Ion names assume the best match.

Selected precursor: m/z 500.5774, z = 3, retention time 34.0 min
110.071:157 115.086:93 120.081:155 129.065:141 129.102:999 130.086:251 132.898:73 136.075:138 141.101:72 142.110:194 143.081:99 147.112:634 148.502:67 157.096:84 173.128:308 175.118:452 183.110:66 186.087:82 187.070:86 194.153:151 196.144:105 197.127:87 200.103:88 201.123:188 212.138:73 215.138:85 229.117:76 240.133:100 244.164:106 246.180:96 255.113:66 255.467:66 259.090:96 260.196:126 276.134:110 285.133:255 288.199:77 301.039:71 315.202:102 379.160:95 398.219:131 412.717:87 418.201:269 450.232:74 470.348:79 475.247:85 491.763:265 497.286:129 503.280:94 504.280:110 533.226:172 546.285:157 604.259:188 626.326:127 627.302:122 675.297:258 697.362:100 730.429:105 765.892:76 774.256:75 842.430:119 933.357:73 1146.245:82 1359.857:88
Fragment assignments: 110.071 [immonium H] | 120.081 [immonium F] | 175.118 [y1] | 285.133 [b2] | 398.219 [b3] | 418.201 [y3] | 475.247 [b9-18^2] | 497.286 [b4] | 533.226 [y4] | 604.259 [y5] | 626.326 [b5] | 675.297 [y6] | 697.362 [b6]
Peptide matches:
1. FHLVEAQAADQDR 0.99
Formula: C64H98N20O22
Calculated mass: 1498.7165 Da
Precursor mass error: -4.1 ppm
Explained intensity: 26%
Cleavages seen: 10 of 12
Measured neutral mass: 1498.710 Da

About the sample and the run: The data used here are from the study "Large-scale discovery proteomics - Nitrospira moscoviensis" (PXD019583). This sample is of Nitrospira moscoviensis origin. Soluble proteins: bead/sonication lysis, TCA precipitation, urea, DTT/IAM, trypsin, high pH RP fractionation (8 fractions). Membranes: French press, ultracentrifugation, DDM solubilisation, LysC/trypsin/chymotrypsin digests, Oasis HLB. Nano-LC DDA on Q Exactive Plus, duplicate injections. Recorded for this sample: run type: fraction series; strain: M-1; genome: NZ_CP011801.1; material: cells; medium: NOB mineral salts medium with nitrite; setting: membrane bioreactor, steady state; extract: soluble protein fraction, high pH reversed-phase fractionated; fraction: high pH fraction 2. Protease: trypsin.